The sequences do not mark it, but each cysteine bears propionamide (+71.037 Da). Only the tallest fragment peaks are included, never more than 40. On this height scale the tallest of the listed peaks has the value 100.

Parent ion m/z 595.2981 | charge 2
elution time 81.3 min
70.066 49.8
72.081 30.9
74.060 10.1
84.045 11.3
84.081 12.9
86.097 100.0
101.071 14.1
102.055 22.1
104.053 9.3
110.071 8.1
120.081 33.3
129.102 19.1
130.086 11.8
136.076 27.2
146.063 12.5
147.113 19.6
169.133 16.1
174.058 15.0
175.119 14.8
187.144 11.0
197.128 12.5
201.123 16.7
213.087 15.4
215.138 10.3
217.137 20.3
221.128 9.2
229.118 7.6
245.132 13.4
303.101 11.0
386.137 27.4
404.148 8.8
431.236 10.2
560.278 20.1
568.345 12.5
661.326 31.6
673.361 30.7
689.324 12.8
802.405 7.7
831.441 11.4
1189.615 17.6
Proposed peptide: (+42.01)-METILEQQR
Probability correct: 99%
Next best: n/a
Molecular formula: C49H84N14O18S
Theoretical neutral mass: 1188.5809 Da
Intensity explained: 42%
Bonds covered: 7 of 8
From protein: Splicing factor 3A subunit 3 (SF3A3, Q12874)
Residues: 1-9
Organism: Homo sapiens
Residues the ladder does not order: none
Peak labels: {"175.119": "y1", "431.236": "y3", "560.278": "y4", "673.361": "y5", "174.058": "b1", "303.101": "b2", "404.148": "b3", "386.137": "b3-H2O", "146.063": "a1", "74.060": "imm(T)", "84.045": "imm(E-H2O)", "86.097": "imm(L/I)", "101.071": "imm(Q)", "102.055": "imm(E)", "104.053": "imm(M)"}

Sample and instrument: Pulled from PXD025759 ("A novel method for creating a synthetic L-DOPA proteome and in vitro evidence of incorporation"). The sample comes from Homo sapiens. Experimental condition: strain: SH-SY5Y; material: cell lysate tryptic digest (pooled, untreated cells); treatment: none (unconverted control digest); dose: none. Digestion enzyme: trypsin. What were the spectra measured on? Q Exactive.